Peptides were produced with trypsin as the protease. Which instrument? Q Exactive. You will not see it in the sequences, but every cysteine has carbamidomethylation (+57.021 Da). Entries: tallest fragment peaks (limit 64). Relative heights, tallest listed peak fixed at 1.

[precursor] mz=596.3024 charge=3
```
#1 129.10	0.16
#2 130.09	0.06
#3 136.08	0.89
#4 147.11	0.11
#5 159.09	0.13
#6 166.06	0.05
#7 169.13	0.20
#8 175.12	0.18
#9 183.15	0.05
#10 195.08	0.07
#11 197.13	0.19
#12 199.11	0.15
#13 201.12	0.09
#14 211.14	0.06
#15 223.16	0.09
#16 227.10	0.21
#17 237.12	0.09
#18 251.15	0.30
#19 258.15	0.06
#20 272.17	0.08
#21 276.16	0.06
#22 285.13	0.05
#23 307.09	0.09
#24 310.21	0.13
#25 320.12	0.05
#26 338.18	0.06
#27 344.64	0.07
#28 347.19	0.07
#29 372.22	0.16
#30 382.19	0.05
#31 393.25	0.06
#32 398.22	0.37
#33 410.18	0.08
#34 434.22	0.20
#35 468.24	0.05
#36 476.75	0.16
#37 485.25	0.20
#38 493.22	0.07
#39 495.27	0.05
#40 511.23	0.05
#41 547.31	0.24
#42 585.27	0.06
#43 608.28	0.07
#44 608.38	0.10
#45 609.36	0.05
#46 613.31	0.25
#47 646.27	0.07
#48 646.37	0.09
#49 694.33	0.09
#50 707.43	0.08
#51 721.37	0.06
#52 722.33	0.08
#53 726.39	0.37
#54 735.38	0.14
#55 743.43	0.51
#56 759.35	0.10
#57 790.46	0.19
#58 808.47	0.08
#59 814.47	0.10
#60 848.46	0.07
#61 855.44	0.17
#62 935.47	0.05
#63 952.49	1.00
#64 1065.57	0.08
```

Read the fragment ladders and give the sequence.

Precursor: m/z 596.3024; charge: 3+; neutral mass: 1785.885 Da.

y series read C-terminus first; origin at water plus a proton (19.018):
y1 175.12: +156.10 = R
y2 338.18: +163.06 = Y
y3 485.25: +147.07 = F
y4 613.31: +128.06 = Q
y5 726.39: +113.08 = L/I
y6 855.44: +129.05 = E
y7 952.49: +97.05 = P
y8 1065.57: +113.08 = L/I
What remains between the final y ion and the whole peptide (MH+)? 721.32 = an open gap

b-ion series, N-terminus onward, starting at 1.007 (a proton):
b 585.27: +584.26 = an open gap
b 722.33: +137.06 = H

What the steps support is <584.26>HLPELQFYR; they leave the rest open. L = Leu or Ile.

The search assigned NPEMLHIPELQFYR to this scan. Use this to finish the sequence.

NPEML weighs 584.263, for the gap of 584.26.
Whole peptide: calculated 1785.887 Da, measured 1785.885.

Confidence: 99%
Marked peaks: immonium Y = 136.08, y1 = 175.12, b2-NH3 = 195.08, y2 = 338.18, MLH internal = 382.19, y7-NH3^2+ = 468.24, y7^2+ = 476.75, y3 = 485.25, EMLH internal = 511.23, b5 = 585.27, y4 = 613.31, PEMLHI internal = 721.37, b6 = 722.33, y5 = 726.39, y6 = 855.44, y7-NH3 = 935.47, y7 = 952.49, y8 = 1065.57
Another precursor seems to contribute: IHFPLVTYAPVISAEK/3 at m/z 595.67, with y1 = 147.11, b2 = 251.15, y2 = 276.16, y3 = 347.19, b3 = 398.22, y4 = 434.22, b4 = 495.27, y5 = 547.31, b6 = 707.43, y7 = 743.43, b7 = 808.47, y8 = 814.47